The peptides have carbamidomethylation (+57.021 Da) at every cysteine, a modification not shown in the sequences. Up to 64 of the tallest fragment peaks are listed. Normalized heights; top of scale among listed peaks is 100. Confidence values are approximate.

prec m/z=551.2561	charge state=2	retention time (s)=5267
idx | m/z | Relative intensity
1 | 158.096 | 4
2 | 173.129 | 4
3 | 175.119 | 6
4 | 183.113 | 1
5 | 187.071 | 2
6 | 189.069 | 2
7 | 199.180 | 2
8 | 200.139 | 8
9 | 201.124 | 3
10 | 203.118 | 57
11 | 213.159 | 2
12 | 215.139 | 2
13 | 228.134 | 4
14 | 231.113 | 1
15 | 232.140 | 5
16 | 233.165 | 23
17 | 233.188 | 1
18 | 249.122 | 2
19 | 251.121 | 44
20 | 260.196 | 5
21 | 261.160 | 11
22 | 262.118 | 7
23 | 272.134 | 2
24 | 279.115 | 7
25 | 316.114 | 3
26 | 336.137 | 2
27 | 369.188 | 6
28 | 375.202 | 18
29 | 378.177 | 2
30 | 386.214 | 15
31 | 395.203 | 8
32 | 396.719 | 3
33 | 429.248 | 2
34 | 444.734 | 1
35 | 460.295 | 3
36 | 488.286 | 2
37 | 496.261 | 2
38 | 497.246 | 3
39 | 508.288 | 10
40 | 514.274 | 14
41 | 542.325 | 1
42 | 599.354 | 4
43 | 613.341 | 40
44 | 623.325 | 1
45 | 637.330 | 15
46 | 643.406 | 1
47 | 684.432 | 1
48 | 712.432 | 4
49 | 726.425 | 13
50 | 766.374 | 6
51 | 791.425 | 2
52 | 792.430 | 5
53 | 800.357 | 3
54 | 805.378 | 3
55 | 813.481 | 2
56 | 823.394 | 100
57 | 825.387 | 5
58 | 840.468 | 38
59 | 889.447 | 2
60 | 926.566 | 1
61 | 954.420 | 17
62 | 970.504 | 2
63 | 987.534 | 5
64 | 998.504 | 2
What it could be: {"FMGEELYGR": "99%"}
Mods: none
Error: +1.4 ppm
Share of listed intensity explained: 37%
Cleavages seen: 7 of 8
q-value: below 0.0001
Observed mass: 1100.498 Da
Order not shown by the fragments: F1-M2
Peak labels:
175.119: y(1)
232.140: y(2)
251.121: a(2)
279.115: b(2)
316.114: int(GEE)
336.137: b(3)
378.177: y(3)-NH3
395.203: y(3)
508.288: y(4)
637.330: y(5)
766.374: y(6)
805.378: y(7)-H2O
823.394: y(7)
Probably mixed in: LFNIVQPNR (2+), giving b(2) 261.160, b(3) 375.202, y(3) 386.214, b(4) 488.286, y(4) 514.274, y(5) 613.341, y(6) 726.425, y(7) 840.468, y(8) 987.534

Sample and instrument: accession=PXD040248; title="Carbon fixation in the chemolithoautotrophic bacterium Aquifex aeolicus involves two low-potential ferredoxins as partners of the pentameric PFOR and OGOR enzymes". The analysed material came from Aquifex aeolicus. Conditions of this sample: strain: VF5; material: cells; medium: SME mineral medium with thiosulfate under H2/CO2; time: late exponential phase; extract: total protein extract (5% SDS), S-Trap digestion. The peptides come from proteins digested with trypsin. MS/MS on Q Exactive, fragmentation by HCD.